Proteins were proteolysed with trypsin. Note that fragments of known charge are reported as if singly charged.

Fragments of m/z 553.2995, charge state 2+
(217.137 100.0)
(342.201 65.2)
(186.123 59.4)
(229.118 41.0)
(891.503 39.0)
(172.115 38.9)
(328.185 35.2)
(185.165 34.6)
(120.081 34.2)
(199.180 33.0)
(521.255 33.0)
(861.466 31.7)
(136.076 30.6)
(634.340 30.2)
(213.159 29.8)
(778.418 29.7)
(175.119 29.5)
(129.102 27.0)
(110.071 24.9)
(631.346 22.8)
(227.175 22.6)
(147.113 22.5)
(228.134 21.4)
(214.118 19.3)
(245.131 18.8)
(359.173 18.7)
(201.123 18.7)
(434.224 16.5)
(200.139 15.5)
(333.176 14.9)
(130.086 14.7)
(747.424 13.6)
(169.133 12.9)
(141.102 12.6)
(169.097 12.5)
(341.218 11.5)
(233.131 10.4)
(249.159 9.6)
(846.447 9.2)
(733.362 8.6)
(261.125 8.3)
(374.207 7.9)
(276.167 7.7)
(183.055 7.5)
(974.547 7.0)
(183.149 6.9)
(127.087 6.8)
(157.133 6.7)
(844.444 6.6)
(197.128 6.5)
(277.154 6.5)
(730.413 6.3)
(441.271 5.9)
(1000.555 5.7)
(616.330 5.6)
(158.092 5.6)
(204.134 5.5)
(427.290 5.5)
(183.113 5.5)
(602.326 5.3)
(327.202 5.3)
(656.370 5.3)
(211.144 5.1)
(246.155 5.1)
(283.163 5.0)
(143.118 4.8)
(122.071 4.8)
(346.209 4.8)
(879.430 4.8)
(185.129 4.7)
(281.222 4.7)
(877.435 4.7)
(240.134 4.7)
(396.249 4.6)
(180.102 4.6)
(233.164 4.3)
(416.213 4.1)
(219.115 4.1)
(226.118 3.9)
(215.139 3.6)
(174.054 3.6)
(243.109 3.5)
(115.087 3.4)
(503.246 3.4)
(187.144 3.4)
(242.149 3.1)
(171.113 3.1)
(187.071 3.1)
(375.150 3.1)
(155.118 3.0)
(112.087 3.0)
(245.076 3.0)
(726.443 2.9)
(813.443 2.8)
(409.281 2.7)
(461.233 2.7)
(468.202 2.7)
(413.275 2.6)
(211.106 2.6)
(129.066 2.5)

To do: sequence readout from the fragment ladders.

Given a precursor m/z of 553.2995 and a charge of 2+, the neutral mass equals 1104.584 Da.

y-ion ladder, read starting at the C-terminus, from H2O plus a proton (19.018):
y1 147.113: +128.095 = K
y(n) 333.176: +186.063 = a mass that would fit W, or A + D, or E + G
y(n) 434.224: +101.048 = T
y(n) 521.255: +87.031 = S
y(n) 634.340: +113.085 = L/I
y(n) 747.424: +113.084 = L/I
y(n) 861.466: +114.042 = N
y(n) 974.547: +113.081 = L/I
From the last y ion up to MH+: 131.04 = M

b series (read from the N-terminus; start 1.007, a proton):
b2 245.131: +244.124 = a mass that would fit F + P, or L/I + M
b3 359.173: +114.042 = N

Result: MLNLLST[186.063 Da]K, incomplete where a mass is shown. Any L could be I.

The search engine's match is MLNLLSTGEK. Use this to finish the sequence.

- GE: calculated 186.064, observed 186.063
Total: 1104.585 Da calculated, 1104.584 Da from the precursor.

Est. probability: 0.99
Annotation:
* 129.10 = y1-H2O
* 130.09 = y1-NH3
* 147.11 = y1
* 217.14 = a2
* 245.13 = b2
* 333.18 = y3
* 341.22 = LNL internal
* 359.17 = b3
* 375.15 = STGE internal
* 416.21 = y4-H2O
* 434.22 = y4
* 503.25 = y5-H2O
* 521.26 = y5
* 616.33 = y6-H2O
* 634.34 = y6
* 747.42 = y7
* 844.44 = y8-NH3
* 861.47 = y8
* 974.55 = y9